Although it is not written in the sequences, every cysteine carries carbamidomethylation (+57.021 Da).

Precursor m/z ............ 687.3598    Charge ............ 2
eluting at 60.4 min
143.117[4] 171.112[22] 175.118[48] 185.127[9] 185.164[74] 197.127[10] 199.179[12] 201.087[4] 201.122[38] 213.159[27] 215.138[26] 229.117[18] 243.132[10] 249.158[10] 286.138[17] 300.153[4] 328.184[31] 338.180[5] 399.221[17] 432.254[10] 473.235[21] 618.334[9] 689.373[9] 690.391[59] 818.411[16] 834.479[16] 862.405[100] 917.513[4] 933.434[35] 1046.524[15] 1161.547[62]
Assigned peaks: int. VA-CO = 143.117 | int. VA = 171.112 | y1 = 175.118 | a2 = 185.164 | int. EA = 201.087 | int. LD-CO = 201.122 | b2 = 213.159 | int. LD = 229.117 | b3 = 328.184 | y4 = 432.254 | y5 = 618.334 | y6 = 689.373 | y7 = 818.411 | y8 = 933.434 | y9 = 1046.524 | y10 = 1161.547
Peptide candidates:
- VLDLDEAWSVAR (99%)
Formula: C61H96N16O20; Intensity explained: 57%; Bond coverage: 8 of 11; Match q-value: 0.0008; Residues the ladder does not order: V1-L2, S9-A11

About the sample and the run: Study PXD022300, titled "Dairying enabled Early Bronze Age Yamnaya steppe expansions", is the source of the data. Sample conditions: organism: Homo sapiens; material: dental calculus (ancient). Protein cleavage by trypsin. Data were collected on Q Exactive HF.